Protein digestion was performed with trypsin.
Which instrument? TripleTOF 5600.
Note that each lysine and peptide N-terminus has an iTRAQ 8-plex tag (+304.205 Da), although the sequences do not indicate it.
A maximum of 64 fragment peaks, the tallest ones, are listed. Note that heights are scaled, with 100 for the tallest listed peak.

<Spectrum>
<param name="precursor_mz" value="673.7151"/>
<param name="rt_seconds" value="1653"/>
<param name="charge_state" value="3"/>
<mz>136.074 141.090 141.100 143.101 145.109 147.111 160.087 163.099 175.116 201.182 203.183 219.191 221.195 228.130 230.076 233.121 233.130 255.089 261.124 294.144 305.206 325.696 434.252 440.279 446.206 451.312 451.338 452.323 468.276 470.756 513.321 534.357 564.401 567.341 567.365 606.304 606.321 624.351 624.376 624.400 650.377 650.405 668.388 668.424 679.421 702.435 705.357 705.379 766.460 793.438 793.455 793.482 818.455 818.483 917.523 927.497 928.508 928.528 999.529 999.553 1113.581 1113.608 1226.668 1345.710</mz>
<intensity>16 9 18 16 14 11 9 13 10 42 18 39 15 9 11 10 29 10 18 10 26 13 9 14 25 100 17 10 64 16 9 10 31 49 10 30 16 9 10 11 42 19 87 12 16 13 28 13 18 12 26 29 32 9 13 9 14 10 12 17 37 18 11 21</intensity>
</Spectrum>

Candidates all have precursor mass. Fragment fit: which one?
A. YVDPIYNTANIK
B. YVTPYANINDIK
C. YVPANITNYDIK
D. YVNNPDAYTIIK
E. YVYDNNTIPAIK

B = YVTPYANINDIK. The b and y ion matches total 4 for A, 11 for B, 5 for C, 4 for D and 4 for E.

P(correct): 0.99
Peaks accounted for: {"y1": 451.312, "b3": 668.388, "b1": 468.276, "b2": 567.341, "b3-H2O": 650.377, "b7": 1113.581, "y2": 564.401, "y4": 793.482, "b6": 999.553, "y3": 679.421, "immonium Y": 136.074, "a1": 440.279, "b5": 928.508, "b8": 1226.668}